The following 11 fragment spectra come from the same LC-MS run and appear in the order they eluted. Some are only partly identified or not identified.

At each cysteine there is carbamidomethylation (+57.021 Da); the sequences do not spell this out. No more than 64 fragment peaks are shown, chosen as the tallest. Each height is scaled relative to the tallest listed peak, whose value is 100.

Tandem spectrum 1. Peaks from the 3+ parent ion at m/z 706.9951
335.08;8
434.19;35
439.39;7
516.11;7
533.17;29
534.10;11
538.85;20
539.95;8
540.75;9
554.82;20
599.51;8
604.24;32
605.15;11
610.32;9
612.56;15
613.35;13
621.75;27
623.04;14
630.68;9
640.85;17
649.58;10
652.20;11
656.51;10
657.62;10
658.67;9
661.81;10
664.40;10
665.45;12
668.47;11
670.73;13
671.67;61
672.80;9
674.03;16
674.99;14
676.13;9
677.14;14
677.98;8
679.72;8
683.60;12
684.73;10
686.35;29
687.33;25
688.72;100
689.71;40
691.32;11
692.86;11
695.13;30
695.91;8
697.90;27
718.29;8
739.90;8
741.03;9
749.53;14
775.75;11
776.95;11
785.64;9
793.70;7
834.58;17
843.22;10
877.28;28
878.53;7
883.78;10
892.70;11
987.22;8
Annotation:
335.08 → y2
434.19 → y3
439.39 → y7²⁺
533.17 → y4
534.10 → y4+i
604.24 → y5
605.15 → y5+i
621.75 → b12²⁺
793.70 → b15²⁺
843.22 → b16²⁺
877.28 → y7
Peptide call: KYSSTACGSQTACIAVVCR (prob. 90%)
Calculated monoisotopic mass: 2117.9656 Da
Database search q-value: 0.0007
Measured neutral mass: 2117.963 Da
Residues the ladder does not order: K1-A12, C13-I14, C18-R19

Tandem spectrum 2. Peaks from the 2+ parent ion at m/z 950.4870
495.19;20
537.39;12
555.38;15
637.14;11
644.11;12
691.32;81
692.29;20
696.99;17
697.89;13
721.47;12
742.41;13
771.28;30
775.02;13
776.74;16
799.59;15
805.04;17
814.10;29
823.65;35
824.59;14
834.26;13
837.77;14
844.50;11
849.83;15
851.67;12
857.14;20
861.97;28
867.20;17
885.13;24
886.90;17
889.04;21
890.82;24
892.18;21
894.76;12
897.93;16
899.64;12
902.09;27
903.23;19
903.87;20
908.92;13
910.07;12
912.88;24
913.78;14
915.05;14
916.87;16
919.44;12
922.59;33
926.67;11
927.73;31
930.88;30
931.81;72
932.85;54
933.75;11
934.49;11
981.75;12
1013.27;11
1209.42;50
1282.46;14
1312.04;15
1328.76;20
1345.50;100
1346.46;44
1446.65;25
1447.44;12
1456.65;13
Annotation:
495.19 → y4
537.39 → b5-H2O
555.38 → b5
691.32 → y6
692.29 → y6+i
721.47 → b7-H2O
1345.50 → y12
1346.46 → y12+i
1446.65 → y13
Peptide call: IINITPSNCPVPVNM[Oxidation]SK (prob. 90%)
Calculated monoisotopic mass: 1898.9594 Da
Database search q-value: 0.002
Measured neutral mass: 1898.959 Da
Residues the ladder does not order: I1-I4, P6-V11, P12-V13, N14-K17

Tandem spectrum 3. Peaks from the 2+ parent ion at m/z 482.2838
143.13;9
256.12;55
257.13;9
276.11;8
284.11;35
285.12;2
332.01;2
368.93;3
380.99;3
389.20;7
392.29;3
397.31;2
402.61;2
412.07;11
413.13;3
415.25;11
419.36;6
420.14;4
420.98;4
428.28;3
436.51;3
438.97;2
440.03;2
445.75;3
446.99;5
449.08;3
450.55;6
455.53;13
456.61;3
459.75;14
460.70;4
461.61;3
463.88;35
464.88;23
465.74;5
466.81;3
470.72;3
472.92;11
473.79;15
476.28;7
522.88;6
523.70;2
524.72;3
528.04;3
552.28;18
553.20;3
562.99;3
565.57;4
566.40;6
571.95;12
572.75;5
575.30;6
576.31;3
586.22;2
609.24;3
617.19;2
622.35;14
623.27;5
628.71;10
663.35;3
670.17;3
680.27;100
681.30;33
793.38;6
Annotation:
476.28 → a4
Peptide call: KFLDALTR (prob. 60%)
Measured neutral mass: 962.553 Da

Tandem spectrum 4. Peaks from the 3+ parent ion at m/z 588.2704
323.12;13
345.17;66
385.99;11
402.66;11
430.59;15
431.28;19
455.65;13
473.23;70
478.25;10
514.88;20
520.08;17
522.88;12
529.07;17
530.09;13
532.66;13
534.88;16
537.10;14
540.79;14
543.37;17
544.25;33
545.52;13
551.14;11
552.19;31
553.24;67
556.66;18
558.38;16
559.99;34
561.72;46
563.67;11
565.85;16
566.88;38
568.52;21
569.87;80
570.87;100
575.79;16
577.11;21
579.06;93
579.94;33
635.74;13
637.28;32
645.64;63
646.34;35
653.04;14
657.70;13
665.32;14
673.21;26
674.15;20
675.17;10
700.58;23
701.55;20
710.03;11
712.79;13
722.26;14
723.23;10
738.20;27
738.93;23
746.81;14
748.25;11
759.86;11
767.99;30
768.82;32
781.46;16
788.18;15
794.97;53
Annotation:
345.17 → y3
430.59 → y7²⁺
473.23 → y4
559.99 → b4
645.64 → b10²⁺
673.21 → b5
710.03 → b11²⁺
788.18 → b6
794.97 → b13²⁺
Peptide call: CVNWLDDCNLQGIR (prob. 90%)
Calculated monoisotopic mass: 1761.7927 Da
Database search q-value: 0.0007
Measured neutral mass: 1761.789 Da
Residues the ladder does not order: C1-W4, C8-L10, G12-I13

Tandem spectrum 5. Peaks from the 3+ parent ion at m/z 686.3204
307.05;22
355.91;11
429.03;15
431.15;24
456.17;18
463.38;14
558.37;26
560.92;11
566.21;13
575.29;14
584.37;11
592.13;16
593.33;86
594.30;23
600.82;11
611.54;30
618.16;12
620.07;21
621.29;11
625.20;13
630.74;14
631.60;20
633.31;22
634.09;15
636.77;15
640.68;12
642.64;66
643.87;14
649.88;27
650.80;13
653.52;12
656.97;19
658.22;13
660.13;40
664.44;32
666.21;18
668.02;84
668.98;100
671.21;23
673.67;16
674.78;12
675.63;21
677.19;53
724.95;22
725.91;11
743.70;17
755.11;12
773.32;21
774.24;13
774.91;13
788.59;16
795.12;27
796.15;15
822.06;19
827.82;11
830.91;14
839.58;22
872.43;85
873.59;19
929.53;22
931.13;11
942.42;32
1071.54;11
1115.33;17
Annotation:
307.05 → y2
456.17 → b4-H2O
558.37 → b10²⁺
566.21 → y4
593.33 → y9²⁺
642.64 → y10²⁺
660.13 → b6
773.32 → b7
774.24 → b7+i
795.12 → y6
796.15 → y6+i
872.43 → b8 or y14²⁺
942.42 → y7
Peptide call: SLLCSVLVNEFNDCVCK (prob. 99%)
Calculated monoisotopic mass: 2055.9428 Da
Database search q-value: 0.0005
Measured neutral mass: 2055.939 Da
Residues the ladder does not order: S1-V6, N9-E10, N12-D13, C14-V15, C16-K17

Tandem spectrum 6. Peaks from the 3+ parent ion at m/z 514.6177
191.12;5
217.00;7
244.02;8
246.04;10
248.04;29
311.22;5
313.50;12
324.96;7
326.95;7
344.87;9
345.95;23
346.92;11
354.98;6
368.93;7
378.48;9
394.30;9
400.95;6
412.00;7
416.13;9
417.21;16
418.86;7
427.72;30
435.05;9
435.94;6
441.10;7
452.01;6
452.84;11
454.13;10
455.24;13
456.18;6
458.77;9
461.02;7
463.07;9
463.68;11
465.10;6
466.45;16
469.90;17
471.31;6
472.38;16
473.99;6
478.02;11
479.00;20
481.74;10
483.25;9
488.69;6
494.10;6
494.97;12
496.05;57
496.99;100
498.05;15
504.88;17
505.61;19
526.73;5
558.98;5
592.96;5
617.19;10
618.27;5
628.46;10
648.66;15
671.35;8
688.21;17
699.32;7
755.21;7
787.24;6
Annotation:
244.02 → a3
246.04 → y2
313.50 → b7²⁺
344.87 → y6²⁺
394.30 → y7²⁺
427.72 → b9²⁺
458.77 → y8²⁺
463.07 → b10²⁺
617.19 → y5
618.27 → y5+i
648.66 → b13²⁺
688.21 → y6
755.21 → b8
787.24 → y7
Peptide call: AEAAIAVEVAEEIVK (prob. 90%)
Calculated monoisotopic mass: 1540.8348 Da
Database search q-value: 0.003
Measured neutral mass: 1540.831 Da
Residues the ladder does not order: A1-V7, E11-I13, V14-K15

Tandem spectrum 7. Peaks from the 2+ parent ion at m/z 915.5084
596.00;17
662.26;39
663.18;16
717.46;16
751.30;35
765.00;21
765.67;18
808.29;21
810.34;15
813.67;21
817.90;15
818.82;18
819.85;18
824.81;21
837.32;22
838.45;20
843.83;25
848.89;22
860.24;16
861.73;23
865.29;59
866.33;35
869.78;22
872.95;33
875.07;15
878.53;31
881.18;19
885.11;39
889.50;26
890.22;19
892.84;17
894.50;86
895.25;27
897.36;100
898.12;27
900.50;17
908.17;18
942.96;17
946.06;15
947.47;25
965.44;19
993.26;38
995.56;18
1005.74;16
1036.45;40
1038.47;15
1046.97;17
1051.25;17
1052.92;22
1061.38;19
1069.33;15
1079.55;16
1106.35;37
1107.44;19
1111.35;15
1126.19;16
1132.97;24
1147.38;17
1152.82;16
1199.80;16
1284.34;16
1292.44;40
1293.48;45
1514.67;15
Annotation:
751.30 → y7
808.29 → y8
837.32 → b7
865.29 → y9
866.33 → y9+i
947.47 → b8-H2O
965.44 → b8
993.26 → y10
1061.38 → b10-H2O
1079.55 → b10
1106.35 → y11
1107.44 → y11+i
1292.44 → y12
Peptide call: TPLIIWLQGGPGYSSLK (prob. 90%)
Calculated monoisotopic mass: 1829.0087 Da
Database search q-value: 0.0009
Measured neutral mass: 1829.002 Da
Residues the ladder does not order: T1-I5, P11-K17

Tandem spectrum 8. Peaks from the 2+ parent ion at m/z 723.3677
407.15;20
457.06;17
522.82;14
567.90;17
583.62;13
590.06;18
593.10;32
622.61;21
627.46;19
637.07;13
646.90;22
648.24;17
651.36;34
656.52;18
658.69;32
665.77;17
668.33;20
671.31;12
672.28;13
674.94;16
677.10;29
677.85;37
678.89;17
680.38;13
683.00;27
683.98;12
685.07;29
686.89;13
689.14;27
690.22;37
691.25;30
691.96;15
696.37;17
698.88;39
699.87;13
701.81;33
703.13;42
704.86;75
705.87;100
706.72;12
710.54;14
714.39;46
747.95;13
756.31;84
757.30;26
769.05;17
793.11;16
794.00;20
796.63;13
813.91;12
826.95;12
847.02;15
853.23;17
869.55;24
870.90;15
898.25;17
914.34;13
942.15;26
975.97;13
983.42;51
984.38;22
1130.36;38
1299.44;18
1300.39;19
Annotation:
407.15 → y3
593.10 → y5
672.28 → b6-H2O
690.22 → b6
714.39 → prec-H2O²⁺
756.31 → y6
757.30 → y6+i
853.23 → b7
869.55 → y7
983.42 → y8
984.38 → y8+i
1130.36 → y9
1299.44 → b11
Peptide call: SDLFNIYGEFLK (prob. 99%)
Calculated monoisotopic mass: 1444.7238 Da
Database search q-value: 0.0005
Measured neutral mass: 1444.721 Da
Residues the ladder does not order: S1-L3, G8-E9, F10-L11

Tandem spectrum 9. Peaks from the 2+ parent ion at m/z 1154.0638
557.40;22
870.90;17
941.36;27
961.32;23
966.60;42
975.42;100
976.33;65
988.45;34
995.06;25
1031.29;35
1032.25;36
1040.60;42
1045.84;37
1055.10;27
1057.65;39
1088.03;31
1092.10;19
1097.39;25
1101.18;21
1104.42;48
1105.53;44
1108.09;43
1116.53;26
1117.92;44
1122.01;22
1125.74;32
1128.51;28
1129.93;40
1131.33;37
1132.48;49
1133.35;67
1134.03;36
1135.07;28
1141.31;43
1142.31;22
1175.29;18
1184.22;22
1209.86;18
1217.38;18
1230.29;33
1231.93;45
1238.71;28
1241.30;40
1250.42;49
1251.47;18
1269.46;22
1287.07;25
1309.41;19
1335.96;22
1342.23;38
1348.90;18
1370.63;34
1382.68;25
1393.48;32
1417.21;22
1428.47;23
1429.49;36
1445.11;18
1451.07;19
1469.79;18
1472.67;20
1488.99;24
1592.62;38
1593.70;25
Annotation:
557.40 → y5
961.32 → y9
975.42 → y17²⁺
1032.25 → y18²⁺
1057.65 → b9
1097.39 → y19²⁺
1217.38 → b10
1250.42 → y11
1251.47 → y11+i
1592.62 → y14
1593.70 → y14+i
Peptide call: LMLPLFDNICEDSSDPTIVK (prob. 90%)
Calculated monoisotopic mass: 2306.1174 Da
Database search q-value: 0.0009
Measured neutral mass: 2306.113 Da
Residues the ladder does not order: P4-F6, D7-I9, D12-D15, P16-K20

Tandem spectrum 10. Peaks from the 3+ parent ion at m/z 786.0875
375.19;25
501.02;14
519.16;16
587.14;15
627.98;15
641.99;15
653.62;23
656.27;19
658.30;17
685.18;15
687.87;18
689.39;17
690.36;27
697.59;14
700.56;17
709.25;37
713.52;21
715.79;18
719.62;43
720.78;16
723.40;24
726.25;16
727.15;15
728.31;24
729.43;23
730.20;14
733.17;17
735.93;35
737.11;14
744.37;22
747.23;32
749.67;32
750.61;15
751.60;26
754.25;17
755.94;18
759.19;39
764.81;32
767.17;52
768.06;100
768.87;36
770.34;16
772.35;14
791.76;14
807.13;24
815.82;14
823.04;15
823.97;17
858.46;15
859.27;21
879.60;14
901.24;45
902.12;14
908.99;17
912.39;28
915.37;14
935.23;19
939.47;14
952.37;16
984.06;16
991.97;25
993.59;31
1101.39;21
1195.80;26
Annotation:
375.19 → y3
658.30 → y6
726.25 → b7
728.31 → b14²⁺
754.25 → y7-H2O
767.17 → y14²⁺
772.35 → y7
815.82 → y15²⁺
901.24 → y8
902.12 → y8+i
1101.39 → y10
Peptide call: AWNIAGLPVDAFSIENGIIVEK (prob. 90%)
Calculated monoisotopic mass: 2355.2474 Da
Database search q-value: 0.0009
Measured neutral mass: 2355.241 Da
Residues the ladder does not order: A1-L7, V9-F12, S13-I14, G17-I19, V20-K22

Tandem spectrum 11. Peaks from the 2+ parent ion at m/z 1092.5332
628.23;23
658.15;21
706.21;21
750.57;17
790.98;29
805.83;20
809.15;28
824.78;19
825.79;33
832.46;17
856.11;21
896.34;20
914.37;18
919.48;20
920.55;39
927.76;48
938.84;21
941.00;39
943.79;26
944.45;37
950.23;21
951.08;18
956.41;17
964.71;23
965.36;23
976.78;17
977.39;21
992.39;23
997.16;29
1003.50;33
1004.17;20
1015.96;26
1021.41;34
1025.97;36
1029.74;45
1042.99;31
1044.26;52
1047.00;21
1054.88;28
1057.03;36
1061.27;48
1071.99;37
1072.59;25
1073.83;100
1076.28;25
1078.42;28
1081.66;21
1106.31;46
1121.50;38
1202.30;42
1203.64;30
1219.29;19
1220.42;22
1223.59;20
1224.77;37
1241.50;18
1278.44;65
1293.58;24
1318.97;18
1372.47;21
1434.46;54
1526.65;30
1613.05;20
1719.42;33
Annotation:
628.23 → y5
856.11 → y7
965.36 → b8
1078.42 → b9
1106.31 → y9
1219.29 → y10
1223.59 → b10-H2O
1241.50 → b10
1434.46 → y12
Peptide call: NVYLFISQLYSDIYNM[Oxidation]GK (prob. 90%)
Calculated monoisotopic mass: 2183.0609 Da
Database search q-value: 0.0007
Measured neutral mass: 2183.052 Da
Residues the ladder does not order: N1-I6, S7-Q8, D12-I13, Y14-K18

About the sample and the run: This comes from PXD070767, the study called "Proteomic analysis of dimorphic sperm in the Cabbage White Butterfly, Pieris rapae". organism=Pieris rapae rapae. Sperm from ejaculatory duct separated by panning in PBS with protease inhibitor, pelleted; tryptic peptides on 50 cm PepMap C18, 240 min gradient, Orbitrap Fusion Lumos DDA positive mode, CID MS2; label-free quantification in Proteome Discoverer 2.4. Recorded for this sample: health: wild-caught adult male. The protein sample was treated with trypsin for digestion. Precursors were fragmented using CID; instrument: Orbitrap Fusion Lumos. The fragment scans are low resolution (about ±0.5 m/z).